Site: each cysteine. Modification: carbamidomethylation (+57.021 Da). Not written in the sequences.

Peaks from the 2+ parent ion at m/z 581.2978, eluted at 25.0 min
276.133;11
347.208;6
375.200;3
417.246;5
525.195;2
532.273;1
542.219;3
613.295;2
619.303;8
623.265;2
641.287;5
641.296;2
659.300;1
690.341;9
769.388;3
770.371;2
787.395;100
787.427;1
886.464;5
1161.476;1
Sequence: AGFVPASDGNVK (prob. 0.99)
Theoretical neutral mass: 1160.5826 Da; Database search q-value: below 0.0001; Species: Caulobacter vibrioides; Order not fixed by the main ion series: A1-F3, G9-K12
Annotated peaks: {"787.395": "y8", "276.133": "b3", "690.341": "y7", "619.303": "y6", "347.208": "a4", "886.464": "y9", "417.246": "y4", "542.219": "internal-PASDGN", "769.388": "y8-H2O", "375.200": "b4", "770.371": "y8-NH3", "532.273": "y5"}

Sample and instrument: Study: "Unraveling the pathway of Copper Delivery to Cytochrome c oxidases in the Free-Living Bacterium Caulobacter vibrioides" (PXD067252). Sample source (organism): Caulobacter vibrioides NA1000. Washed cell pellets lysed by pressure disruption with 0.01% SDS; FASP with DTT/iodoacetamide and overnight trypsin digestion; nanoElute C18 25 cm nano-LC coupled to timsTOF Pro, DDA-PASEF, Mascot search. Recorded for this sample: strain: NA1000; material: whole cells. Digestion: trypsin. For these measurements the instrument was timsTOF Pro.